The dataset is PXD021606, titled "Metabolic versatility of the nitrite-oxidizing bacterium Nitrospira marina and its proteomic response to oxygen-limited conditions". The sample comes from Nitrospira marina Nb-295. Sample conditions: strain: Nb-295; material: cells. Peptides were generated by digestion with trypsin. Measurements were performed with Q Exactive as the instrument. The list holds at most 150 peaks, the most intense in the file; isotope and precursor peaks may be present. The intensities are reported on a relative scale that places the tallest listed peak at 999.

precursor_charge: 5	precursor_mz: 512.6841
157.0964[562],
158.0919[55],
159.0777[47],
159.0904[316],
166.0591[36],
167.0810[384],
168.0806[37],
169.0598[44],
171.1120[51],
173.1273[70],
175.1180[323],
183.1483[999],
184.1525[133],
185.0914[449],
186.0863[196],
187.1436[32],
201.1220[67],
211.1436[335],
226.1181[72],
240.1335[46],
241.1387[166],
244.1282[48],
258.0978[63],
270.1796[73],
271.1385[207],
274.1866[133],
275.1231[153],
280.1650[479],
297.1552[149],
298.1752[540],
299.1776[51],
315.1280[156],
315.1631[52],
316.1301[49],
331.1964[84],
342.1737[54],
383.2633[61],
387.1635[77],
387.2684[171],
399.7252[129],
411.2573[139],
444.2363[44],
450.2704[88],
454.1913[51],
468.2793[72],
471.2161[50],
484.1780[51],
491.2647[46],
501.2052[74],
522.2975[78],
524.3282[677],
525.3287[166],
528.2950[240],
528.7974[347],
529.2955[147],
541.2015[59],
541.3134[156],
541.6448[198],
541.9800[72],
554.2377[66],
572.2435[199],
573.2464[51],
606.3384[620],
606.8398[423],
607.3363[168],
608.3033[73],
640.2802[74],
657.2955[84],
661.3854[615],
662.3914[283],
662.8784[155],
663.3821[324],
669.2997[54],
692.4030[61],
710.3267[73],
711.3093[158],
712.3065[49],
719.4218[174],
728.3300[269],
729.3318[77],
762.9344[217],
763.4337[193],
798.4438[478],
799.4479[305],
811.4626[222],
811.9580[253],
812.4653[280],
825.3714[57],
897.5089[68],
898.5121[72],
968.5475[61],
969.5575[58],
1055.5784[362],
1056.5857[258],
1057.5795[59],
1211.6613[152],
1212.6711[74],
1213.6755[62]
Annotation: none
Best hit: unidentified
Neutral mass: 2558.384 Da